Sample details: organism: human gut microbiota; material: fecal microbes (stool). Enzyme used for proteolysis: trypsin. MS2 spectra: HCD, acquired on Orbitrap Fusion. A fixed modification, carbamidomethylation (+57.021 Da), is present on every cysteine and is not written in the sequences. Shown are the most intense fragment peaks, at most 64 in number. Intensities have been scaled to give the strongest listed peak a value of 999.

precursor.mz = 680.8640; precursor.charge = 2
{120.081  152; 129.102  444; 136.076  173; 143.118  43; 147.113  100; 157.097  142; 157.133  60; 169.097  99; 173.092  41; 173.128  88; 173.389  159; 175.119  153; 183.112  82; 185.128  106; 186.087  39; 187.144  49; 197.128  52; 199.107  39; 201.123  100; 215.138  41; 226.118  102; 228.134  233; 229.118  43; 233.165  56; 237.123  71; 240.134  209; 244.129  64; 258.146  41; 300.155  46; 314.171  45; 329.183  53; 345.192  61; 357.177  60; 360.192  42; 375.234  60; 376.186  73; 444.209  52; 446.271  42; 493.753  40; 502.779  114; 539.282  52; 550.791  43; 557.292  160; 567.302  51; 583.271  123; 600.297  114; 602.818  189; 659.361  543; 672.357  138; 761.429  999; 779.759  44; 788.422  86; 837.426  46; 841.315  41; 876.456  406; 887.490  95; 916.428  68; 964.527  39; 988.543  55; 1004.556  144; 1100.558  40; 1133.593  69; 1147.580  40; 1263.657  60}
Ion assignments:
mz,ion
175.119,y1 +R
375.234,y3 +SI
446.271,y4 +A
761.429,y7 +PAF
876.456,y8 +D
1004.556,y9 +K
502.779,y9++
1133.593,y10 +E
567.302,y10++
602.818,y11++ +A
157.097,b1 +[Carbamyl]-L
228.134,b2 +A
357.177,b3 +E
600.297,b5 +KD
493.753,b9++
583.271,b5-NH3
376.186,b7-NH3++
129.102,a1
329.183,a3
672.357,prec-NH3++
169.097,int(PA)
173.128,int(SI-CO)
183.112,int(SI-H2O)
201.123,int(SI)
240.134,int(EK-H2O)
244.129,int(KD)
258.146,int(EK)
444.209,int(AEKD)
120.081,imm. F
Peptide: [Carbamyl]-LAEKDPAFASIR [very likely]
Formula: C60H97N17O19
Calculated monoisotopic mass: 1359.7147 Da
Precursor mass error: -0.9 ppm
Matched intensity: 62%
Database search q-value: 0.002
Precursor neutral mass: 1359.713 Da
Order taken from the database: P6-F8, S10-I11